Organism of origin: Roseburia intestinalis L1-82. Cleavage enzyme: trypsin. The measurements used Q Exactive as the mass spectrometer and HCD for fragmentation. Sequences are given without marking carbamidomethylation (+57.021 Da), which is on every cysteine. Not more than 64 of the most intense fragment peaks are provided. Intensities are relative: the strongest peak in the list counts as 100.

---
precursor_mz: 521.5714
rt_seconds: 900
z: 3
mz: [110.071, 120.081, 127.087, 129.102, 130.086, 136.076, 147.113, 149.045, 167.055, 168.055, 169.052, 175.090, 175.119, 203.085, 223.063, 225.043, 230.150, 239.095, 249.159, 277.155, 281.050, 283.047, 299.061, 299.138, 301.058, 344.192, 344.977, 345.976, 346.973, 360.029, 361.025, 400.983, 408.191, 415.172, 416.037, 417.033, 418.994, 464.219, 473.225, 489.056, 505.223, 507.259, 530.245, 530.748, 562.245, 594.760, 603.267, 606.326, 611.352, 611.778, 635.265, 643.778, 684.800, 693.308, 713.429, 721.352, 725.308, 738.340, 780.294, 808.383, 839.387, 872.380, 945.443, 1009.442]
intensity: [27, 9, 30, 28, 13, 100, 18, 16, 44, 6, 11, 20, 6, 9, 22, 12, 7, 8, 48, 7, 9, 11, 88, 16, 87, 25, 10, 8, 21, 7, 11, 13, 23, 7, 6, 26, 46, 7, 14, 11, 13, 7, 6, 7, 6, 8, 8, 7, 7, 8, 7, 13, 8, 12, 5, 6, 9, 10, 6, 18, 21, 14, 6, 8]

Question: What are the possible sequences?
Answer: IYYNHSDYVGGM(+15.99)K 99%

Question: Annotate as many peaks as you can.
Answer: 147.113 y1+ +K | 408.191 y4+ +GGM(+15.99) | 507.259 y5+ +V | 872.380 y8+ +SDY | 1009.442 y9+ +H | 505.223 y9++ | 562.245 y10++ +N | 643.778 y11++ +Y | 725.308 y12++ +Y | 277.155 b2+ +IY | 129.102 y1-H2O+ | 130.086 y1-NH3+ | 230.150 y2-CH4SO+ | 344.192 y4-CH4SO+ | 606.326 y6-CH4SO+ | 721.352 y7-CH4SO+ | 808.383 y8-CH4SO+ | 945.443 y9-CH4SO+ | 473.225 y9-CH4SO++ | 530.245 y10-CH4SO++ | 611.778 y11-CH4SO++ | 635.265 y11-NH3++ | 693.308 y12-CH4SO++ | 249.159 a2+ | 415.172 int. YNH | 110.071 imm. H | 136.076 imm. Y | 530.748 y10-CH4SO++ M+1

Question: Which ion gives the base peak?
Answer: m/z 136.076 is imm. Y: the immonium ion of tyrosine.